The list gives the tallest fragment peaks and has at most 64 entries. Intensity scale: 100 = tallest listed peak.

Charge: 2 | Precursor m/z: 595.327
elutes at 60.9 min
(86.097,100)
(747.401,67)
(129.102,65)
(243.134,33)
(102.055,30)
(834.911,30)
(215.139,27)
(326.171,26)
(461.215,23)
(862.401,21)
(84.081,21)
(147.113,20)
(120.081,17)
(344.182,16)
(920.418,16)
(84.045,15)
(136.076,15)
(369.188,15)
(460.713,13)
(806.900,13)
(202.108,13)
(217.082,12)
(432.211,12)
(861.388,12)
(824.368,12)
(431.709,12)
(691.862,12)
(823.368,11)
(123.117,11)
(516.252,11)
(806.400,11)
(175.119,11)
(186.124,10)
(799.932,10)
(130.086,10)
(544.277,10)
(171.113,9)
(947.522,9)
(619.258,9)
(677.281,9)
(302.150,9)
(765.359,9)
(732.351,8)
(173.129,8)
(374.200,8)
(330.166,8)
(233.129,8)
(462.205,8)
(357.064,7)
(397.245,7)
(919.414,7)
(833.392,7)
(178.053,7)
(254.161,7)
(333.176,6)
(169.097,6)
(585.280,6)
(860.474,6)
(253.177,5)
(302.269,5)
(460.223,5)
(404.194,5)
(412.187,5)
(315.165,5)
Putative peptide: LQ[Deamidated]TVPGFIEGK (confident)
Elemental formula: C55H88N12O17; Explained intensity: 53%; Bond coverage: 5 of 10; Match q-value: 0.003; Protein: Extrinsic protein in photosystem II (Esi_0099_0089, D8LUC2); Position in protein: 129-139; Residues whose order the peaks leave open: L1-Q2, P5-I8, E9-G10
Peak identities: imm(L/I) = 86.097, y7 = 747.401, y1-H2O = 129.102, b2 = 243.134, imm(E) = 102.055, a2 = 215.139, b3-H2O = 326.171, imm(K-NH3) = 84.081, y1 = 147.113, imm(F) = 120.081, b3 = 344.182, imm(E-H2O) = 84.045, y2-H2O = 186.124, y1-NH3 = 130.086, int. PGFIE = 544.277, y9 = 947.522, int. PGF = 302.150, y7²⁺ = 374.200, int. Q[Deamidated]TV = 330.166, y3 = 333.176, y3-H2O = 315.165

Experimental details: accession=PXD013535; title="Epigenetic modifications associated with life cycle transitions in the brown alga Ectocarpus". The material is from Ectocarpus siliculosus. The sample: strain: Ec32; material: histones from isolated nuclei; extract: acid-extracted histones, SDS-PAGE gel band, protease digest. The protein sample was treated with trypsin for digestion. The mass spectrometer used was Q Exactive HF-X, with HCD as the fragmentation method.